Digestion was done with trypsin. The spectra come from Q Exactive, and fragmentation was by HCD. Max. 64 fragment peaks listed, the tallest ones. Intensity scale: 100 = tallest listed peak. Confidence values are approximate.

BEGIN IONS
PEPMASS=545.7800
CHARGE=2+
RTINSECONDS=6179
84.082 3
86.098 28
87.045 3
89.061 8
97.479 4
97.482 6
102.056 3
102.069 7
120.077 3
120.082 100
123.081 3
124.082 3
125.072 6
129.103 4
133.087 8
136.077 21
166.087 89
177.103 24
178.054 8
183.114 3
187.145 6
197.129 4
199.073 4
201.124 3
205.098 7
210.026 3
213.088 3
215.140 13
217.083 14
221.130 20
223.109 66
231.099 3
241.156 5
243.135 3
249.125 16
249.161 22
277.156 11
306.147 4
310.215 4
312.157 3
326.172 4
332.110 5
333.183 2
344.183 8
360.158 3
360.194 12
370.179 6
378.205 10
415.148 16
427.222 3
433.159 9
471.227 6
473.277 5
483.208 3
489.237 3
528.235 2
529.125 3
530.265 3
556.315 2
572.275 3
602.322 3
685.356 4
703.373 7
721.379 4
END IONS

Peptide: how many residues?
A total of 9 residues.

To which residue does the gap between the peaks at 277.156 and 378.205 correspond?
The residue mass of threonine (T) is 101.048, which matches the gap of 101.049.

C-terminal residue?
Phenylalanine, F.

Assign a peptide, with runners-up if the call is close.
YLTLETFGF
Reliability: 0.99

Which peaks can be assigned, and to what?
ion	m/z
L/I immonium	86.098
E immonium	102.056
F immonium	120.082
Y immonium	136.077
y1	166.087
LT-CO internal	187.145
LT-H2O internal	197.129
y2-H2O	205.098
ET-H2O internal	213.088
LT internal	215.140
TF-CO internal	221.130
y2	223.109
ET internal	231.099
LE internal	243.135
TF internal	249.125
a2	249.161
b2	277.156
TFG internal	306.147
TLE-H2O internal	326.172
TLE internal	344.183
b3-H2O	360.194
y3	370.179
b3	378.205
y4	471.227
b4-H2O	473.277
b5-H2O	602.322
b6-H2O	703.373
b6	721.379